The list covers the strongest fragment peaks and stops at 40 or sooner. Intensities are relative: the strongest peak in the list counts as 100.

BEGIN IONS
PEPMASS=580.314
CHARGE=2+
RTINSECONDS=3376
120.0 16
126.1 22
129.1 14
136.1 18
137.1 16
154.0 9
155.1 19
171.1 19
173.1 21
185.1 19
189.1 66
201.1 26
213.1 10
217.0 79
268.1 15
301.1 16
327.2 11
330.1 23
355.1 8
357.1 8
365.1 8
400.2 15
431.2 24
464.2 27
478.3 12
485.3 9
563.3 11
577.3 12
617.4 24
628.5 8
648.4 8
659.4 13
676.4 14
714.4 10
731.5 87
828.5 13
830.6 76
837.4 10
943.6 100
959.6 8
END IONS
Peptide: SELVNWYLK[Label:13C(6)15N(2)]
Certainty: confident, 99%
PTMs: a heavy SILAC label on K9
Calculated monoisotopic mass: 1158.6165 Da
Explained intensity: 58%
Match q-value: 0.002
Source protein: DNA replication licensing factor MCM6 (MCM6, Q14566)
Residues: 746-754
Taxon: Homo sapiens
Measured neutral mass: 1158.613 Da
Stretches of unproven order: S1-E2
Explained peaks:
136.1	immonium Y
155.1	y_1
189.1	a_2
217.0	b_2
268.1	y_2
330.1	b_3
431.2	y_3
617.4	y_4
714.4	y_5-NH3
731.5	y_5
830.6	y_6
943.6	y_7

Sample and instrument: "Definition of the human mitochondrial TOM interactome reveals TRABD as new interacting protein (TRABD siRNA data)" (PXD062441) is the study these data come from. Sample: Homo sapiens. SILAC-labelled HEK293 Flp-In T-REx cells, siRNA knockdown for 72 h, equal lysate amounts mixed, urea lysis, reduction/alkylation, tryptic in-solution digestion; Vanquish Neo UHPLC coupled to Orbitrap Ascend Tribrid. Conditions of this sample: strain: HEK293 Flp-In T-REx; material: whole cell lysate; medium: SILAC DMEM high glucose with 10% dialyzed FBS; time: 72 h after siRNA transfection; silac mix: TRABD siRNA versus non-targeting siRNA. Proteins were subjected to digestion with trypsin. Measured on Orbitrap Ascend (HCD). Expect fragment mass errors of up to 0.5 m/z.